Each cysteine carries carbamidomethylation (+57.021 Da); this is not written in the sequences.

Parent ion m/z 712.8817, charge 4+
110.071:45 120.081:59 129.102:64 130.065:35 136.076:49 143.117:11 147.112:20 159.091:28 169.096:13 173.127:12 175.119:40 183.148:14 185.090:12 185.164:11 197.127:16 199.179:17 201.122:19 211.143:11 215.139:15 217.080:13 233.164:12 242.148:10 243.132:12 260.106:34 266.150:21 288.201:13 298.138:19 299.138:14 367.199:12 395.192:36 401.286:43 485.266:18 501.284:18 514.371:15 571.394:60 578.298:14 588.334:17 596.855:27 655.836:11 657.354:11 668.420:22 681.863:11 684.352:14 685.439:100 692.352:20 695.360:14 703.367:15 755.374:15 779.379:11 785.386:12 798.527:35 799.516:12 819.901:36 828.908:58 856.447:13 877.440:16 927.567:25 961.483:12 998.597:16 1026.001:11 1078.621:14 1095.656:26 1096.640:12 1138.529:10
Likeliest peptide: MQKISSTELHVEWSPPAELNGIIIR
Posterior probability: 99%
Mods: none
Precursor mass error: +0.8 ppm
Bonds covered: 16 of 24
Measured neutral mass: 2847.498 Da
Stretches of unproven order: M1-Q2, K3-I4, S5-H10, V11-E12
Peaks accounted for:
110.071 45 immonium H
120.081 59 ?
129.102 64 ?
130.065 35 ?
136.076 49 ?
143.117 11 ?
147.112 20 ?
159.091 28 immonium W
169.096 13 int PA
173.127 12 int IS-CO
175.119 40 y1
183.148 14 ?
185.090 12 int SP
185.164 11 ?
197.127 16 ?
199.179 17 ?
201.122 19 int IS
211.143 11 ?
215.139 15 int EL-CO
217.080 13 ?
233.164 12 ?
242.148 10 ?
243.132 12 int EL
260.106 34 b2
266.150 21 int PPA
288.201 13 y2
298.138 19 int PAE
299.138 14 ?
367.199 12 ?
395.192 36 int PPAE
401.286 43 y3
485.266 18 ?
501.284 18 b4
514.371 15 y4
571.394 60 y5
578.298 14 b10++
588.334 17 y11-NH3++
596.855 27 y11++
655.836 11 ?
657.354 11 ?
668.420 22 y6-NH3
681.863 11 ?
684.352 14 ?
685.439 100 y6
692.352 20 b12++
695.360 14 ?
703.367 15 ?
755.374 15 ?
779.379 11 ?
785.386 12 b13++
798.527 35 y7
799.516 12 ?
819.901 36 b14-H2O++
828.908 58 b14++
856.447 13 ?
877.440 16 b15++
927.567 25 y8
961.483 12 b17++
998.597 16 y9
1026.001 11 b18++
1078.621 14 y10-NH3
1095.656 26 y10
1096.640 12 ?
1138.529 10 ?

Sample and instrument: Conditions of this sample: run type: standard. The fragmentation method was HCD. Material: synthetic peptides.